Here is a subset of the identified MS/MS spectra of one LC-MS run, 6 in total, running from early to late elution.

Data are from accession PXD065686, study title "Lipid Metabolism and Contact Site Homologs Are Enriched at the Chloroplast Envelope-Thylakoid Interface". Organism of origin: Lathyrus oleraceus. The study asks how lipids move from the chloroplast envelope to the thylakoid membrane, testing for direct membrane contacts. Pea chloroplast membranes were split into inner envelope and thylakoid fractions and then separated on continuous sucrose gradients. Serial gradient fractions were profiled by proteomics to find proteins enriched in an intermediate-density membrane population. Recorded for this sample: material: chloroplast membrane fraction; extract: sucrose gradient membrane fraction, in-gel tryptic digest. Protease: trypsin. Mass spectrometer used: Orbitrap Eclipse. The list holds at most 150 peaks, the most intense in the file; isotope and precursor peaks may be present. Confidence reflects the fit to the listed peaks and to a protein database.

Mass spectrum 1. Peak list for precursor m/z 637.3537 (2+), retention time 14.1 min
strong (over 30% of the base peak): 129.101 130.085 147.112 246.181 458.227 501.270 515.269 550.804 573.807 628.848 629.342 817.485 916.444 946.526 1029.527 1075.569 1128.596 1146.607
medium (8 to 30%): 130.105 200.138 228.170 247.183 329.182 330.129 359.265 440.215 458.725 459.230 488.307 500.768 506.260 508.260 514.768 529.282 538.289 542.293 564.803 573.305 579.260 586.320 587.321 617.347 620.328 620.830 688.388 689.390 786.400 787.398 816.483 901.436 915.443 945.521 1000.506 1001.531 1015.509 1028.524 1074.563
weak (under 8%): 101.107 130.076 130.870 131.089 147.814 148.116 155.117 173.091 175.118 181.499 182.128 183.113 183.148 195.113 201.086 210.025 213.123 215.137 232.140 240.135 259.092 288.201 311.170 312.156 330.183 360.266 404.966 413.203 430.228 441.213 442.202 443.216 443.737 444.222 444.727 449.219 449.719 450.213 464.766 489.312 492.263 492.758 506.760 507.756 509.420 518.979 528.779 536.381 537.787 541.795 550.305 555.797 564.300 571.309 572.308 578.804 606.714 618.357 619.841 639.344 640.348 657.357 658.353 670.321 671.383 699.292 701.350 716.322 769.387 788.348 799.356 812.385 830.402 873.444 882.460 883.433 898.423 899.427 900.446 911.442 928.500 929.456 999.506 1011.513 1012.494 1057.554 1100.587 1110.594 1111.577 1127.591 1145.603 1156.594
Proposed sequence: KAEEKAEEIVK
Confidence: 99%
Also possible: n/a
Elemental formula: C55H96N14O20; Monoisotopic mass: 1272.6925 Da; Bonds covered: 10 of 10; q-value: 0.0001
Assigned peaks:
101.107,a_1
129.101,y_1-H2O
130.085,y_1-NH3
130.105,y_1-H2O iso1
131.089,y_1-NH3 iso1
147.112,y_1
148.116,y_1 iso1
182.128,b_2-H2O
183.113,b_2-NH3
200.138,b_2
228.170,y_2-H2O
246.181,y_2
247.183,y_2 iso1
311.170,b_3-H2O
312.156,b_3-NH3
329.182,b_3
330.129,internal-AEE
330.183,b_3 iso1
359.265,y_3
360.266,y_3 iso1
430.228,a_4
440.215,b_4-H2O
443.216,internal-AEEI
449.219,b_8-H2O++
458.227,b_4
459.230,b_4 iso1
488.307,y_4
489.312,y_4 iso1
514.768,b_9++
528.779,y_9-H2O++
537.787,y_9++
564.300,b_10++
573.305,y_10++
586.320,b_5
587.321,b_5 iso1
617.347,y_5
639.344,b_6-H2O
657.357,b_6
688.388,y_6
786.400,b_7
816.483,y_7
898.423,b_8-NH3
899.427,b_8-NH3 iso1
915.443,b_8
928.500,y_8-NH3
945.521,y_8
1028.524,b_9
1074.563,y_9
1127.591,b_10
1145.603,y_10

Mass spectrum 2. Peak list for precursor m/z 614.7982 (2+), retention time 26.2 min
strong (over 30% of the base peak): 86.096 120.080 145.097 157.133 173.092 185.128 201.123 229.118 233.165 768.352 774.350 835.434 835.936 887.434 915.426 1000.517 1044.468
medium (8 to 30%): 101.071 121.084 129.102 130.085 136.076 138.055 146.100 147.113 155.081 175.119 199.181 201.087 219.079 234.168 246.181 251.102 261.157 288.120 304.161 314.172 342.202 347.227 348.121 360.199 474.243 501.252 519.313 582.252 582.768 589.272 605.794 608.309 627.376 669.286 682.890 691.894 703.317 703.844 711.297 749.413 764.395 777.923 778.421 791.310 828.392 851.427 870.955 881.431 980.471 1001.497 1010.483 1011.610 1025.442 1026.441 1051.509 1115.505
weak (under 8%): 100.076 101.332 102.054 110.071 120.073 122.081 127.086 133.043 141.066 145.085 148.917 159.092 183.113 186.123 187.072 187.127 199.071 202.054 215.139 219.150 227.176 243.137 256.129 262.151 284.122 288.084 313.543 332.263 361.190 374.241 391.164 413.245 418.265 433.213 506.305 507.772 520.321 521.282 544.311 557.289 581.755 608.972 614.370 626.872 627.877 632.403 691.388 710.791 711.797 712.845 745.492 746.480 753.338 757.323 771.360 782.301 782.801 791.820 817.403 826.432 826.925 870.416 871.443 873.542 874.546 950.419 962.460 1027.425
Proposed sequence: IAESGYSM[+15.9949]LNK
Confidence: 99%
Also possible: n/a
Elemental formula: C52H85N13O19S; Monoisotopic mass: 1227.5805 Da; Bonds covered: 8 of 10; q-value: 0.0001
Assigned peaks:
86.096,immonium L/I
102.054,immonium E
129.102,y_1-H2O
130.085,y_1-NH3
136.076,immonium Y
147.113,y_1
157.133,a_2
185.128,b_2
261.157,y_2
314.172,b_3
374.241,y_3
544.311,y_5-CH4SO
605.794,precursor-H2O++
608.309,y_5
764.395,y_7-CH4SO
828.392,y_7
851.427,y_8-CH4SO
915.426,y_8
980.471,y_9-CH4SO
1044.468,y_9
1051.509,y_10-CH4SO
1115.505,y_10
Another precursor seems to contribute: TADGDEGGKHQLITATVK (3+), giving b_2 173.092, y_2 246.181, b_3 288.120, y_3 347.227, y_4 418.265, y_5 519.313, y_6 632.403, y_8 873.542

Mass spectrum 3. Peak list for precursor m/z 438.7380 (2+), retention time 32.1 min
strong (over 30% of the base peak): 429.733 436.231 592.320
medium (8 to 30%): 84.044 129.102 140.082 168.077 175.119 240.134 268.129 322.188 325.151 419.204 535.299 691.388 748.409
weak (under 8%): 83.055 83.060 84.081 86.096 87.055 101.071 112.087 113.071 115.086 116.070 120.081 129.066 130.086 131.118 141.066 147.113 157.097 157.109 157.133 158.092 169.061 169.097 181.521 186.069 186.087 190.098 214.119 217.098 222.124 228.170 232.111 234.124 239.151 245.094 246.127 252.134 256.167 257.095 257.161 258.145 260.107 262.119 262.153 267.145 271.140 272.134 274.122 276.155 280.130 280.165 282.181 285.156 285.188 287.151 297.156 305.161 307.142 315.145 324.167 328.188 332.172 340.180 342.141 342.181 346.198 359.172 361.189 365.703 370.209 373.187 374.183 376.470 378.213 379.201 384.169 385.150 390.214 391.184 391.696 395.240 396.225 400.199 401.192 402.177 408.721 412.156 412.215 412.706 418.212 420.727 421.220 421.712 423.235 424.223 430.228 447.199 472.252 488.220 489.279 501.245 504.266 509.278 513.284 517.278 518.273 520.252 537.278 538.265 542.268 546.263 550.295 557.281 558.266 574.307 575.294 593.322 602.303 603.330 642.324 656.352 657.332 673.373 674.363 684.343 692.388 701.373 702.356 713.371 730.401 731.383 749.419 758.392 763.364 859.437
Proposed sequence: QGVGVNFR
Confidence: 99%
Also possible: n/a
Elemental formula: C38H61N13O11; Monoisotopic mass: 875.4613 Da; Bonds covered: 7 of 7; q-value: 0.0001
Assigned peaks:
84.044,immonium Q-NH3
87.055,immonium N
101.071,a_1
112.087,immonium R-NH3
120.081,immonium F
129.102,internal-GV-CO
157.097,internal-GV
157.109,y_1-H2O
158.092,a_2
168.077,b_2-H2O
169.061,b_2-NH3
175.119,y_1
186.087,b_2
214.119,internal-VN
234.124,internal-NF-CO
256.167,internal-VGV
257.161,a_3
262.119,internal-NF
267.145,b_3-H2O
268.129,b_3-NH3
271.140,internal-GVN
285.156,b_3
305.161,y_2-NH3
322.188,y_2
324.167,b_4-H2O
325.151,b_4-NH3
342.181,b_4
346.198,y_6++
361.189,internal-VNF
370.209,internal-VGVN
419.204,y_3-NH3
423.235,b_5-H2O
424.223,b_5-NH3
429.733,precursor-H2O++
430.228,precursor-NH3++
436.231,y_3
518.273,y_4-NH3
535.299,y_4
537.278,b_6-H2O
538.265,b_6-NH3
575.294,y_5-NH3
592.320,y_5
593.322,y_5 iso1
674.363,y_6-NH3
684.343,b_7-H2O
691.388,y_6
692.388,y_6 iso1
702.356,b_7
731.383,y_7-NH3
748.409,y_7
749.419,y_7 iso1

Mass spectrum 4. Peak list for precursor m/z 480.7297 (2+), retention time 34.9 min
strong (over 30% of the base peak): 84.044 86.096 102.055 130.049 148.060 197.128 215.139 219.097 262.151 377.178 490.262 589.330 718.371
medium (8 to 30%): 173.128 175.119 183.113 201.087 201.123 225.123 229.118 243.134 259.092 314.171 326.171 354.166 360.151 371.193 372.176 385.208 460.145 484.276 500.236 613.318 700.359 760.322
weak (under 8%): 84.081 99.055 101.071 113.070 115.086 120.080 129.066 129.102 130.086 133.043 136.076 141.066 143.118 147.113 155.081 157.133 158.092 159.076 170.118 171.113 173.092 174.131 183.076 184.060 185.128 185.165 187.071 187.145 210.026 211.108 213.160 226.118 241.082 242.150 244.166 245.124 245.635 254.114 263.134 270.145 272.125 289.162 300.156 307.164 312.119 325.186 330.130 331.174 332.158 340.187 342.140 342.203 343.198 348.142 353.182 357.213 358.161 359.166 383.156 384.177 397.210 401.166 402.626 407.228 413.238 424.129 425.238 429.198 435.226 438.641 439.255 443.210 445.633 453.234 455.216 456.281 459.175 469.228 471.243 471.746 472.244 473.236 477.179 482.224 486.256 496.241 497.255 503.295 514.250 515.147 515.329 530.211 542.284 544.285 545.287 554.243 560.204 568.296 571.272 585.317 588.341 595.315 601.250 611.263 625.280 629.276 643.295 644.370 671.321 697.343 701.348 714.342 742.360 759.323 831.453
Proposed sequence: IEAAVEEAE
Confidence: 99%
Also possible: n/a
Elemental formula: C40H65N9O18; Monoisotopic mass: 959.4448 Da; Bonds covered: 7 of 8; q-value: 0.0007
Assigned peaks:
84.044,immonium E-H2O
86.096,immonium L/I
102.055,immonium E
130.049,y_1-H2O
148.060,y_1
201.087,y_2-H2O
215.139,a_2
219.097,y_2
225.123,b_2-H2O
242.150,internal-AAV
243.134,b_2
254.114,internal-EAA-H2O
272.125,internal-EAA
300.156,internal-AVE
314.171,b_3
330.130,y_3-H2O
348.142,y_3
357.213,a_4
358.161,internal-VEE
371.193,internal-EAAV
385.208,b_4
429.198,internal-AVEE
456.281,a_5
459.175,y_4-H2O
477.179,y_4
484.276,b_5
613.318,b_6
629.276,y_6-H2O
742.360,b_7

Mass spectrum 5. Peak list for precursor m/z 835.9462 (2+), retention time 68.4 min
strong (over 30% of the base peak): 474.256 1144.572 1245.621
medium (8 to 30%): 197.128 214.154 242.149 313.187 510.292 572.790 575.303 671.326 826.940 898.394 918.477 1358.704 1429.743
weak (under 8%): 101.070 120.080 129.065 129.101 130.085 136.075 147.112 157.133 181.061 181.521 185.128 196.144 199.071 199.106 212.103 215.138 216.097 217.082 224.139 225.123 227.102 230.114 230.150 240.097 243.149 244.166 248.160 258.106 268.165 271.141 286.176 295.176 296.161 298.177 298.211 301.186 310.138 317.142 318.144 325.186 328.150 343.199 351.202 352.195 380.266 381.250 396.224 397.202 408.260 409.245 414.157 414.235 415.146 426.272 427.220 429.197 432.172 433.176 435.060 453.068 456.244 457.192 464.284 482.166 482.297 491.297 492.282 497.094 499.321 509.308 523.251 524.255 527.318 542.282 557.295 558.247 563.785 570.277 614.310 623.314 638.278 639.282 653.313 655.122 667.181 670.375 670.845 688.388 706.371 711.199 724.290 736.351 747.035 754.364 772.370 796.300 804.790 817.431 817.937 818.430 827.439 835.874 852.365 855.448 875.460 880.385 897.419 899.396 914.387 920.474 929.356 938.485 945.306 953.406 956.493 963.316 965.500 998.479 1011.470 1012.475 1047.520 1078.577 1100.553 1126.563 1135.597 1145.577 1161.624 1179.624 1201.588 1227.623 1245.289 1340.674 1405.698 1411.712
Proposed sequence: QLALTPETELTPETK
Confidence: 99%
Also possible: n/a
Elemental formula: C73H123N17O27; Monoisotopic mass: 1669.8774 Da; Bonds covered: 12 of 14; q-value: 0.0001
Assigned peaks:
101.070,a_1
129.101,y_1-H2O
130.085,y_1-NH3
147.112,y_1
157.133,internal-LA-CO
185.128,internal-LA
197.128,internal-LT-H2O
199.106,internal-TP
214.154,a_2
215.138,internal-LT
224.139,b_2-H2O
225.123,b_2-NH3
227.102,internal-PE
230.150,y_2-H2O
242.149,b_2
248.160,y_2
268.165,internal-ALT-H2O
286.176,internal-ALT
295.176,b_3-H2O
296.161,b_3-NH3
298.211,internal-LAL
310.138,internal-TPE-H2O
313.187,b_3
328.150,internal-TPE
408.260,b_4-H2O
409.245,b_4-NH3
426.272,b_4
429.197,internal-TPET
456.244,y_4-H2O
457.192,internal-PETE
474.256,y_4
499.321,a_5
509.308,b_5-H2O
510.292,b_5-NH3
527.318,b_5
557.295,y_5-H2O
563.785,y_10-H2O++
570.277,internal-PETEL
572.790,y_10++
575.303,y_5
614.310,y_11-H2O++
623.314,y_11++
670.375,y_6-H2O
670.845,y_12-H2O++
671.326,internal-PETELT
688.388,y_6
706.371,y_13-H2O++
817.431,y_7
818.430,y_7 iso1
826.940,precursor-H2O++
827.439,precursor-H2O++ iso1
918.477,y_8
965.500,b_9-H2O
1047.520,y_9
1078.577,b_10-H2O
1126.563,y_10-H2O
1144.572,y_10
1145.577,y_10 iso1
1179.624,b_11-H2O
1245.621,y_11
1358.704,y_12
1429.743,y_13

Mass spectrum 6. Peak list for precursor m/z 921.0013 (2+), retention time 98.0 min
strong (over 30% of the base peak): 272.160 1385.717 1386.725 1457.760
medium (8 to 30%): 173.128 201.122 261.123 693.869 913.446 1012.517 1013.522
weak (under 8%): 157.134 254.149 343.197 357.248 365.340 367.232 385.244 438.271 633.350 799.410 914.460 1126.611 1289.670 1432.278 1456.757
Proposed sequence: TVAIAPYIVNYSGAVFR
Confidence: 90%
Also possible: n/a
Elemental formula: C87H133N21O23; Monoisotopic mass: 1839.9883 Da; Bonds covered: 7 of 16; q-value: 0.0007
Assigned peaks:
173.128,a_2
201.122,b_2
254.149,b_3-H2O
261.123,internal-PY
272.160,b_3
357.248,a_4
367.232,b_4-H2O
385.244,b_4
438.271,b_5-H2O
799.410,y_7
913.446,y_8
1012.517,y_9
1385.717,y_12
1456.757,y_13